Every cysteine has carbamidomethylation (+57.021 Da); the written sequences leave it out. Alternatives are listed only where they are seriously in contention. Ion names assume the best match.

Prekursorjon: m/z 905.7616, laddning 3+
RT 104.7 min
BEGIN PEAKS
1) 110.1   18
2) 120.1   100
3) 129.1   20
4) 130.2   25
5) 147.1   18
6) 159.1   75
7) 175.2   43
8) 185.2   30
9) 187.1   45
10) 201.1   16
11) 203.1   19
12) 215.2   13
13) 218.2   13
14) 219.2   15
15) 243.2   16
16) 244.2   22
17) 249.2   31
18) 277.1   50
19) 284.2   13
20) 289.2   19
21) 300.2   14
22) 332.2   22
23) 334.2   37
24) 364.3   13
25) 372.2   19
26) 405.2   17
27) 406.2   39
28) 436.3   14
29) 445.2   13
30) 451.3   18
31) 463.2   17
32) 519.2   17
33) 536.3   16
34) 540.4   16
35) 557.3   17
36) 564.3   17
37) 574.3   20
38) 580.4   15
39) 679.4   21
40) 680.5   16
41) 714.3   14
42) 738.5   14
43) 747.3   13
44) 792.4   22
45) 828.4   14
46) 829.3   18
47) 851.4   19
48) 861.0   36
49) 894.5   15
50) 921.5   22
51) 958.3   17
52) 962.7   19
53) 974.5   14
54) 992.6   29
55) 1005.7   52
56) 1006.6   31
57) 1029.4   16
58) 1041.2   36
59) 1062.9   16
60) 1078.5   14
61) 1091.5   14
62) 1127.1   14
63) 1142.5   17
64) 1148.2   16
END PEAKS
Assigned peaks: 147.1 -> y1 +K | 218.2 -> y2 +A | 289.2 -> y3 +A | 436.3 -> y4 +M(ox) | 714.3 -> y6 +MF | 829.3 -> y7 +D | 958.3 -> y8 +E | 1029.4 -> y9 +A | 1142.5 -> y10 +L | 747.3 -> y13^2 +HTI | 962.7 -> y17^2 | 1005.7 -> y18^2 +S | 1062.9 -> y19^2 +L | 1127.1 -> y20^2 +E | 187.1 -> b2 +SV | 334.2 -> b3 +F | 463.2 -> b4 +E | 792.4 -> b7 +ELS | 129.1 -> y1-18 | 130.2 -> y1-17 | 201.1 -> y2-17 | 445.2 -> b4-18 | 992.6 -> b18-18^2 | 159.1 -> a2 | 574.3 -> b5-18 or y15^3 | 110.1 -> Imm-H | 120.1 -> Imm-F
Peptide candidates:
#1 SVFEELSGFPEHTILAEDMFM(ox)AAK: 80%
#2 SVFEELSGFPEHTILAEDM(ox)FMAAK: 20%
Precursor neutral mass: 2714.263 Da

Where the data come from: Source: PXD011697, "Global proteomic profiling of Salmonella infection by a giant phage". Material from Salmonella phage SPN3US was analysed. The sample: material: cells; medium: M9CA medium with glucose. Proteolysis was carried out with trypsin. Mass spectrometer: Orbitrap Fusion Lumos. Expect fragment mass errors of up to 0.5 m/z.